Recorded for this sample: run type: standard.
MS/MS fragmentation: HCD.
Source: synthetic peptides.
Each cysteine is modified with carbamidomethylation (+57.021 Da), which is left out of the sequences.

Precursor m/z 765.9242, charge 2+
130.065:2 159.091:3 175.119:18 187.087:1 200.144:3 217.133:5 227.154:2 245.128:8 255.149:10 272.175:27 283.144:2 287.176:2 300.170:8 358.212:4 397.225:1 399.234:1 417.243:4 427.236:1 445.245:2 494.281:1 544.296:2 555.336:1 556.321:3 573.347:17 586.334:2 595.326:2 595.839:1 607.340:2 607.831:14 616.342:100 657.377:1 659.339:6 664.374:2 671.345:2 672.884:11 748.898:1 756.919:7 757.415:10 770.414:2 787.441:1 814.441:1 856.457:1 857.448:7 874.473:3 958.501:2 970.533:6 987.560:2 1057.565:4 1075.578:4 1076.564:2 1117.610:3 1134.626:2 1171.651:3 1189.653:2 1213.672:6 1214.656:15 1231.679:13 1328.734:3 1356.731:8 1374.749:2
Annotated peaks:
- 175.119: y1 +R
- 417.243: y3 +LE
- 573.347: y4 +R
- 787.441: y6 +VD
- 874.473: y7 +S
- 987.560: y8 +L
- 494.281: y8 2+
- 1134.626: y9 +F
- 1231.679: y10 +P
- 616.342: y10 2+
- 672.884: y11 2+ +L
- 300.170: b2 +WL
- 397.225: b3 +P
- 544.296: b4 +F
- 657.377: b5 +L
- 958.501: b8 +SVD
- 1356.731: b11 +RLE
- 399.234: y3-H2O
- 555.336: y4-H2O
- 556.321: y4-NH3
- 671.345: y5-NH3
- 770.414: y6-NH3
- 856.457: y7-H2O
- 857.448: y7-NH3
- 970.533: y8-NH3
- 1213.672: y10-H2O
- 1214.656: y10-NH3
- 607.340: y10-H2O 2+
- 607.831: y10-NH3 2+
- 664.374: y11-NH3 2+
- 272.175: a2
- 1328.734: a11
- 756.919: precursor-H2O 2+
- 757.415: precursor-NH3 2+
- 217.133: int. PF-CO
- 245.128: int. PF
- 358.212: int. LPF
- 445.245: int. PFLS
- 659.339: int. PFLSVD
- 159.091: immonium W
ID: WLPFLSVDRLER, probability 0.99
Molecular formula: C72H111N19O18; Matched intensity: 86%; Backbone bonds with an ion: 9 of 11; Measured neutral mass: 1529.834 Da